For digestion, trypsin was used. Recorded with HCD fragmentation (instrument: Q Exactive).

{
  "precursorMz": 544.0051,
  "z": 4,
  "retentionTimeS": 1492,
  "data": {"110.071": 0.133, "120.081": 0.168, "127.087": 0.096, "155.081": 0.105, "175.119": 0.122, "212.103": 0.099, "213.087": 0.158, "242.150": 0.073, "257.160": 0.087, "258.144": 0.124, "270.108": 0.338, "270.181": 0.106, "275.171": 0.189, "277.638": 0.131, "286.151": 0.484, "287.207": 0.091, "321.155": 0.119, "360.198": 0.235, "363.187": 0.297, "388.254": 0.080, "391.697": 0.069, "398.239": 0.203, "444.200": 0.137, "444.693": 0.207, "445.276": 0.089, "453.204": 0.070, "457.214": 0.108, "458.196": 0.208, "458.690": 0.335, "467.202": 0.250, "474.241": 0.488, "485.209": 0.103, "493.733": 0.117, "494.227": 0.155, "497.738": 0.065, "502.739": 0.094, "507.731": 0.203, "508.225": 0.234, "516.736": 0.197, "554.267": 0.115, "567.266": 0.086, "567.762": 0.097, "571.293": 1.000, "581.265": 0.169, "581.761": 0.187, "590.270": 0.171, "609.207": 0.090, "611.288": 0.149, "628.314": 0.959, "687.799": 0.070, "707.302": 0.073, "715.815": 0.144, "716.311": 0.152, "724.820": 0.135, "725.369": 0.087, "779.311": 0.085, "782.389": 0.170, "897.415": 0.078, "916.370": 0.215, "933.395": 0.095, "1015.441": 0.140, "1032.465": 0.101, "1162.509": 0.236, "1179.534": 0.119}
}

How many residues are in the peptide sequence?
20 residues long.

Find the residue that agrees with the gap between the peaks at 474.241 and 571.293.
Subtraction gives 97.052, which matches the residue mass of proline (P) (97.053).

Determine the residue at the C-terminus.
R = arginine.

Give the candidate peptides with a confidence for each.
QC(cam)EAHLGHVFPDGPGPNGQR
Confidence in the match: 99%

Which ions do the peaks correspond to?
175.12: y1+, 360.20: y3+, 474.24: y4+, 571.29: y5+, 286.15: y5++, 628.31: y6+, 725.37: y7+, 363.19: y7++, 782.39: y8+, 391.70: y8++, 897.42: y9+, 497.74: y10++, 933.40: b8+, 467.20: b8++, 1032.47: b9+, 516.74: b9++, 1179.53: b10+, 590.27: b10++, 724.82: b13++, 457.21: y4-NH3+, 554.27: y5-NH3+, 277.64: y5-NH3++, 611.29: y6-NH3+, 609.21: b5-NH3+, 779.31: b7-NH3+, 916.37: b8-NH3+, 458.20: b8-H2O++, 458.69: b8-NH3++, 1015.44: b9-NH3+, 507.73: b9-H2O++, 508.23: b9-NH3++, 1162.51: b10-NH3+, 581.27: b10-H2O++, 581.76: b10-NH3++, 687.80: b12-NH3++, 715.82: b13-H2O++, 716.31: b13-NH3++, 127.09: internal-GP-CO, 155.08: internal-GP, 212.10: internal-PN, 213.09: internal-PD, 270.11: internal-PDG, 110.07: imm(H), 120.08: imm(F)

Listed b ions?
b8, b9, b10 and b13.